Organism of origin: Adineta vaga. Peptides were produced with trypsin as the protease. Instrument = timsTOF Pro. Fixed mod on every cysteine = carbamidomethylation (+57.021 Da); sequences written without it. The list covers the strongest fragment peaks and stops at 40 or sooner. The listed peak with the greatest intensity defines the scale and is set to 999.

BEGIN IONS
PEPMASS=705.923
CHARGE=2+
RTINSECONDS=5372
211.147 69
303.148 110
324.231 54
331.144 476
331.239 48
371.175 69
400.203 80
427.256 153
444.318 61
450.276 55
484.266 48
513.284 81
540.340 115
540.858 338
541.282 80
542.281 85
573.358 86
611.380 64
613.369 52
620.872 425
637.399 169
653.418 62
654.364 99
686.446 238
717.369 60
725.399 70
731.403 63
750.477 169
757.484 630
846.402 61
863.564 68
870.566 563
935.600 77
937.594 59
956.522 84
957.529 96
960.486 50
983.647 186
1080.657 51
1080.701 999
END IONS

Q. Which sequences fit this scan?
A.
  IGCPLLALEILAK, 99%

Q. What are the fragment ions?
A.
| m/z | ion |
|---|---|
| 1080.701 | y10 |
| 757.484 | y7 |
| 870.566 | y8 |
| 331.144 | b3 |
| 620.872 | y11²⁺ |
| 540.858 | y10²⁺ |
| 686.446 | y6 |
| 983.647 | y9 |
| 427.256 | internal LALE |
| 303.148 | a3 |
| 654.364 | b6 |
| 573.358 | y5 |
| 513.284 | a5 |
| 541.282 | b5 |
| 725.399 | b7 |
| 371.175 | internal CPL |
| 211.147 | internal PL |
| 444.318 | y4 |
| 324.231 | internal PLL |
| 331.239 | y3 |